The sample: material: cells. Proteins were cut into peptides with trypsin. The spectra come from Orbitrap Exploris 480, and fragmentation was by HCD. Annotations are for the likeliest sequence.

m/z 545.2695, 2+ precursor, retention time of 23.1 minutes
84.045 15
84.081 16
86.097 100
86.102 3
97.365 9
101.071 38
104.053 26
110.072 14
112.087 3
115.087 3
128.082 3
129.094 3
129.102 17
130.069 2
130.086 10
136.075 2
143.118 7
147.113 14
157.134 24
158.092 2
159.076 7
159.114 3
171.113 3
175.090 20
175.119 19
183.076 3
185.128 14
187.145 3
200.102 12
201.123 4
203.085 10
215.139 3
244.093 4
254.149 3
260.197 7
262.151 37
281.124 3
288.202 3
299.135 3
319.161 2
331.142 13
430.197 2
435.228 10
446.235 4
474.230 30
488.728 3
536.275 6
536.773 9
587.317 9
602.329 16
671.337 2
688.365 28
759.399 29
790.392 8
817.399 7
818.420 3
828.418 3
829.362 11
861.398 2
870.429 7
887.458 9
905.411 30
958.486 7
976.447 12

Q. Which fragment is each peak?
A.
84.045,immonium Q-NH3
86.097,immonium L/I
101.071,immonium Q
104.053,immonium M
112.087,immonium R-NH3
158.092,y1-NH3
175.090,a2
175.119,y1
187.145,int TL-CO
200.102,int AQ
203.085,b2
215.139,int TL
262.151,y2
331.142,b3
435.228,y8-H2O 2+
474.230,y4
587.317,y5
671.337,y6-NH3
688.365,y6
759.399,y7
870.429,y8-NH3
887.458,y8
958.486,y9

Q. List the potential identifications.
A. MAQATLPDSR (99%)

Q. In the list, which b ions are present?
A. b2 and b3.